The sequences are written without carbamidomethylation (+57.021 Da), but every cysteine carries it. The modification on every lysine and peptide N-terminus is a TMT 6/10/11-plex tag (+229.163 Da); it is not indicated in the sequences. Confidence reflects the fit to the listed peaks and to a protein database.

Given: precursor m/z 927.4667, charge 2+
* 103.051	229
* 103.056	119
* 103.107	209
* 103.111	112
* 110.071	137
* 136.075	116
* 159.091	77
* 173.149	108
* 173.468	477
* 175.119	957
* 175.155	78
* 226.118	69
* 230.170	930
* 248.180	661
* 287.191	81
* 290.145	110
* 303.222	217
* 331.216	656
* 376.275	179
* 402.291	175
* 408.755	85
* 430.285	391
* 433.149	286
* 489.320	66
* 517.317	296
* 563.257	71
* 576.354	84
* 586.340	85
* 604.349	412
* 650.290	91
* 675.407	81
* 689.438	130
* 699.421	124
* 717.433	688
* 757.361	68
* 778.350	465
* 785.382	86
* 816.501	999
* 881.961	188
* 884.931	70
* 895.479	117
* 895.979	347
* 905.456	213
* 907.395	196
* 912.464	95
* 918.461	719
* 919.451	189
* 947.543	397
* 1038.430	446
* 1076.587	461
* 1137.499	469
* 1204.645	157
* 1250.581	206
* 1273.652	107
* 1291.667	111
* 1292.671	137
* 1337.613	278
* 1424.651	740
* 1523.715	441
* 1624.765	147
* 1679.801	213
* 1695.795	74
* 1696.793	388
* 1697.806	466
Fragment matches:
| m/z | ion |
|---|---|
| 175.119 | y1 +R |
| 290.145 | y2 +D |
| 563.257 | y4 +IC |
| 650.290 | y5 +S |
| 778.350 | y6 +Q |
| 907.395 | y7 +E |
| 1038.430 | y8 +M |
| 1137.499 | y9 +V |
| 1250.581 | y10 +L |
| 1337.613 | y11 +S |
| 1424.651 | y12 +S |
| 1523.715 | y13 +V |
| 331.216 | b1 +T |
| 430.285 | b2 +V |
| 517.317 | b3 +S |
| 604.349 | b4 +S |
| 717.433 | b5 +L |
| 816.501 | b6 +V |
| 947.543 | b7 +M |
| 1076.587 | b8 +E |
| 1204.645 | b9 +Q |
| 1291.667 | b10 +S |
| 1679.801 | b13 +ICD |
| 433.149 | y3-NH3 |
| 586.340 | b4-H2O |
| 699.421 | b5-H2O |
| 1273.652 | b10-H2O |
| 303.222 | a1 |
| 402.291 | a2 |
| 489.320 | a3 |
| 576.354 | a4 |
| 689.438 | a5 |
| 918.461 | parent-H2O++ |
| 230.170 | whole tag |
| 1292.671 | b10 iso1 |
Proposed peptides: {"TVSSLVMEQSICDR": "firm"}
Modifications: only the fixed ones | Formula: C73[13C]4H133N20[15N]O27S2 | Matched intensity: 70% | Backbone bonds with an ion: 12 of 13 | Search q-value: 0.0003 | Organism: Chaetomium thermophilum

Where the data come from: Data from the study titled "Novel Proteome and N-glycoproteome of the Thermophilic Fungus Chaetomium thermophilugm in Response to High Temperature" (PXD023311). Origin (species): Thermochaetoides thermophila. Sample details: strain: CGMCC 3.17990; material: mycelium; medium: CCM medium; time: 3 days growth; temperature: 30, 50 and 55 °C mixed in one TMT set; fraction: 18. Peptides were produced with trypsin as the protease. Instrument used: Q Exactive Plus. Fragmentation used: HCD.